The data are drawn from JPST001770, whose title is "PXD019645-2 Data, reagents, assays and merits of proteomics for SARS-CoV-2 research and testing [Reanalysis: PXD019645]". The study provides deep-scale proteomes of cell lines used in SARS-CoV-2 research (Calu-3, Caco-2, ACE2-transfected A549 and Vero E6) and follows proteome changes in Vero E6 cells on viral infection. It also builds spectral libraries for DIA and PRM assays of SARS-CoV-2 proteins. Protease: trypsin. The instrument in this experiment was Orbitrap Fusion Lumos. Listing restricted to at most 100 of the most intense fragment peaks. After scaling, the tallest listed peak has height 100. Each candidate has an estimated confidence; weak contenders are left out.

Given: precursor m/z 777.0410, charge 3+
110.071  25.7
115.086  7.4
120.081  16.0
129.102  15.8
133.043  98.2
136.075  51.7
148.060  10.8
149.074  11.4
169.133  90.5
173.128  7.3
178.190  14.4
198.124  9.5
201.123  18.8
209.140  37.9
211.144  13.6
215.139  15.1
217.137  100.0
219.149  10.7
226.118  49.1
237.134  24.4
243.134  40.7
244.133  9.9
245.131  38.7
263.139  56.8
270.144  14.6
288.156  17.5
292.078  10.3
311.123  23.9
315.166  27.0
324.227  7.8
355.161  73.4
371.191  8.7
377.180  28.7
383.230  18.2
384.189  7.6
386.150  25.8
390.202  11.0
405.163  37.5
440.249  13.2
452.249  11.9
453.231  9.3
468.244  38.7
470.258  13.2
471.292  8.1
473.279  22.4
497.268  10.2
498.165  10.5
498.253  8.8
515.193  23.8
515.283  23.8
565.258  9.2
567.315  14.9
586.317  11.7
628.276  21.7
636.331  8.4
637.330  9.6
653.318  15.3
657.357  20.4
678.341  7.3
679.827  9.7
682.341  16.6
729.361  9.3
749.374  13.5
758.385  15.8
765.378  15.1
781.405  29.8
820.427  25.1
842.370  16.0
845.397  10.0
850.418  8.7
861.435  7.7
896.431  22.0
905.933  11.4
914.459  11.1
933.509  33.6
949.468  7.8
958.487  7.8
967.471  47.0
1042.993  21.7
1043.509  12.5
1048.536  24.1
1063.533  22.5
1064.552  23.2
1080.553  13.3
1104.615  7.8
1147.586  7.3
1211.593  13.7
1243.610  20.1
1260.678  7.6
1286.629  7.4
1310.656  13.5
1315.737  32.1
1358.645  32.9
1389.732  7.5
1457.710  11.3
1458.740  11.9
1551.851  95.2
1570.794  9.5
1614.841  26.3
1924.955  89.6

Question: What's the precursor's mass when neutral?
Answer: 2328.101 Da, found by subtracting 1.00728 from the m/z and multiplying the difference by 3.

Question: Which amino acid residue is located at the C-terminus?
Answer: Glutamate, E.

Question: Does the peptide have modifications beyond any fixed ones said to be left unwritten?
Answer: Affirmative: carbamidomethylation on C3.

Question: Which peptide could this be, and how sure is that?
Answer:
1. LMC(cam)PQEIVDYIADKKDVYE | 99%

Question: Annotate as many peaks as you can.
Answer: 148.060 y1+, 311.123 y2+, 653.318 y5+, 781.405 y6+, 896.431 y7+, 967.471 y8+, 1080.553 y9+, 1243.610 y10+, 1358.645 y11+, 679.827 y11++, 1457.710 y12+, 729.361 y12++, 1570.794 y13+, 850.418 y14++, 914.459 y15++, 1924.955 y16+, 1042.993 y17++, 245.131 b2+, 405.163 b3+, 949.468 y8-H2O+, 1063.533 y9-NH3+, 905.933 y15-NH3++, 217.137 a2+, 315.166 internal-ADK, 355.161 internal-PQE, 371.191 internal-QEI, 386.150 internal-C(cam)PQ, 468.244 internal-PQEI, 470.258 internal-QEIV, 471.292 internal-KKDV, 515.193 internal-C(cam)PQE, 567.315 internal-PQEIV, 682.341 internal-PQEIVD, 133.043 imm C(cam), 136.075 imm Y

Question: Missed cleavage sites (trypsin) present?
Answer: Missed cleavage count: 2; located after K14 and K15.